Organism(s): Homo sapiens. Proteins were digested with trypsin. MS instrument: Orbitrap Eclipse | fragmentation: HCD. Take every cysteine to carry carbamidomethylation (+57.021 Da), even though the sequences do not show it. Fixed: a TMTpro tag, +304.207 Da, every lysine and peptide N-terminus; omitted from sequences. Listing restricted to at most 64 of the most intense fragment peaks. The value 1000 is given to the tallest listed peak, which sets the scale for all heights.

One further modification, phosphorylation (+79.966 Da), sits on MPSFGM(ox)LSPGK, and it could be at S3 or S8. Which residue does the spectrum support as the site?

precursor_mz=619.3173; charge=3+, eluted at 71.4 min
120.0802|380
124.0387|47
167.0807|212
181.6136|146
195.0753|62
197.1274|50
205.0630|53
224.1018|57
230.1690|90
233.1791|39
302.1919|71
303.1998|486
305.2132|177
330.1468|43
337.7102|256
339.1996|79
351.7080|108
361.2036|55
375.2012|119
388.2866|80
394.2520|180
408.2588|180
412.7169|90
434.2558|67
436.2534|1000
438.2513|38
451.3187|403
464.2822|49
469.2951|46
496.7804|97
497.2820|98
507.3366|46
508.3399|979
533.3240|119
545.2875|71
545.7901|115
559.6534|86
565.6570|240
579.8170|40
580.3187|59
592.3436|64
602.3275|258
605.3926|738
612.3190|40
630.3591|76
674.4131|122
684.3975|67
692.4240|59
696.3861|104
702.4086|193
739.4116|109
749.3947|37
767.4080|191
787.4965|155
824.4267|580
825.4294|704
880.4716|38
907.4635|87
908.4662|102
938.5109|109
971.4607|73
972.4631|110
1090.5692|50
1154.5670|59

Agreement with b4 at 767.4080, b5 at 824.4267 and b6 at 971.4607 is found for S8 but not for S3. Assigned site S8: MPSFGM(ox)LS(ph)PGK.

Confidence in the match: very high
What each peak is: immonium F at 120.0802 | internal GM(ox) at 205.0630 | y3 2+ at 303.1998 | tag ion at 305.2132 | y4-H3PO4 2+ at 337.7102 | y5-H3PO4 2+ at 394.2520 | a1 at 408.2588 | b1 at 436.2534 | y1 at 451.3187 | y2 at 508.3399 | a3 at 592.3436 | b3-H2O at 602.3275 | y3 at 605.3926 | y4-H3PO4 at 674.4131 | a4 at 739.4116 | b4-H2O at 749.3947 | b4 at 767.4080 | y5-H3PO4 at 787.4965 | b5 at 824.4267 | b6-CH4SO at 907.4635 | b6 at 971.4607